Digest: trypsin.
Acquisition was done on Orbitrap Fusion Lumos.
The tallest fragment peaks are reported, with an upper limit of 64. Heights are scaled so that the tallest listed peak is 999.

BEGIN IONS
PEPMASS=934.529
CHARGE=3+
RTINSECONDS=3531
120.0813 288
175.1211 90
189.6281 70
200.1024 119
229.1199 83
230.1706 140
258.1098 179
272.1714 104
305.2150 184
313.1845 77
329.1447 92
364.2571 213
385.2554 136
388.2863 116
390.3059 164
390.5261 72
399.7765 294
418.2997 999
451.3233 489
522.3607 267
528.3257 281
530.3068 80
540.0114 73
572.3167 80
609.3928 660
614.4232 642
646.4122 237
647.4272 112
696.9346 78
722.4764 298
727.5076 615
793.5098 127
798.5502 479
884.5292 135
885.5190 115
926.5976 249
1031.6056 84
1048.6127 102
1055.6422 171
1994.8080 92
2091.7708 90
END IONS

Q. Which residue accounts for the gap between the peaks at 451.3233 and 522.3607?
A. A residue mass of 71.0371, that of alanine (A), matches the observed gap of 71.0374.

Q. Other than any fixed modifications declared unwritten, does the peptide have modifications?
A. Yes, the peptide is modified: a TMTpro tag on the N-terminus and a TMTpro tag on K21.

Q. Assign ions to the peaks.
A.
451.3233: y1
522.3607: y2
609.3928: y3
722.4764: y4
793.5098: y5
418.2997: b1
614.4232: b3
727.5076: b4
798.5502: b5
926.5976: b6
1055.6422: b7
390.3059: a1
200.1024: internal-AQ
229.1199: internal-ID
258.1098: internal-QE
329.1447: internal-AQE
120.0813: Imm-F
305.2150: intact tag

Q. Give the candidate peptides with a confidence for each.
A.
  [TMTpro]-IPVLAQEIDSTFESSSAISAK[TMTpro] [90%]

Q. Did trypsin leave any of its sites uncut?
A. It has none.

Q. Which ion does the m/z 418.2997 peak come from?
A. m/z 418.2997, ion b1, the first residue (I), charge 1+.

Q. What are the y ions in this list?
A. y1, y2, y3, y4 and y5.